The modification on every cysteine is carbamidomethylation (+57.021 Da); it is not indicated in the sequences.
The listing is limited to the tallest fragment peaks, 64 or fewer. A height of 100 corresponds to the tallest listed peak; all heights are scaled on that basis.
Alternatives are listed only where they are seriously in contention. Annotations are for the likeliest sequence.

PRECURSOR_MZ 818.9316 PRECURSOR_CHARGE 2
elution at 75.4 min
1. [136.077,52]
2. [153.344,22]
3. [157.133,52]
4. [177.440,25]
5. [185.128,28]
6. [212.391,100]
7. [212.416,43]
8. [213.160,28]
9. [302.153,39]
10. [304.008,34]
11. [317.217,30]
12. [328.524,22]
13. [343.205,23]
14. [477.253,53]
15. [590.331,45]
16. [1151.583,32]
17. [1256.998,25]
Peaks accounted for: 136.077 [Imm-Y] | 157.133 [a2] | 185.128 [b2] | 213.160 [int(VL)] | 302.153 [int(LMG)] | 317.217 [y2] | 590.331 [y4] | 1151.583 [y9]
Best candidate: ALMGLYNGQVLCK(ac)K (0.80) or ALMGLYNGQVLCKK(ac) (0.10)
Source protein: Trifunctional enzyme subunit alpha, mitochondrial (Hadha, Q8BMS1)
Species: Mus musculus
Neutral mass: 1635.849 Da

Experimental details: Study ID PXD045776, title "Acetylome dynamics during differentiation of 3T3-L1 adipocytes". The material is from Mus musculus. Experimental condition: strain: 3T3-L1; material: differentiating adipocyte cells; extract: acetyl-lysine peptide immunoaffinity enrichment. Proteins were proteolysed with trypsin. Mass spectrometer: Q Exactive HF.